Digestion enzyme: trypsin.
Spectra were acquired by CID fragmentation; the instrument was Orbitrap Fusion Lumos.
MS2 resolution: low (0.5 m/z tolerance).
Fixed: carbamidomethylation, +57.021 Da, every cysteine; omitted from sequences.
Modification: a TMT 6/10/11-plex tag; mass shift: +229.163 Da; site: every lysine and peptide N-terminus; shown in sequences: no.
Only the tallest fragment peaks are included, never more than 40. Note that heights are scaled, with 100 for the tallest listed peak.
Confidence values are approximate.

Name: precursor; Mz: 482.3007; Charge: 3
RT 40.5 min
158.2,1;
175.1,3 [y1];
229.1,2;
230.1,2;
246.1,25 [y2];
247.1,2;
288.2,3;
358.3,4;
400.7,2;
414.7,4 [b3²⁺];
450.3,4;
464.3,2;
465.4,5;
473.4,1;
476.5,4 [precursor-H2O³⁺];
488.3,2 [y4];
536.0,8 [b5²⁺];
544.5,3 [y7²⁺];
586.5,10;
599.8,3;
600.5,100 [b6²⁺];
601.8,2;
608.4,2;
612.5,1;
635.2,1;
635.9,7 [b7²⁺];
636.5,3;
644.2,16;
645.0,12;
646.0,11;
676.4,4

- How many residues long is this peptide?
  Number of residues: 8.

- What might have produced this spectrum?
  * QKIELEAR, probability 99%

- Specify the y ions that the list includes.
  y1, y2, y4 and y7.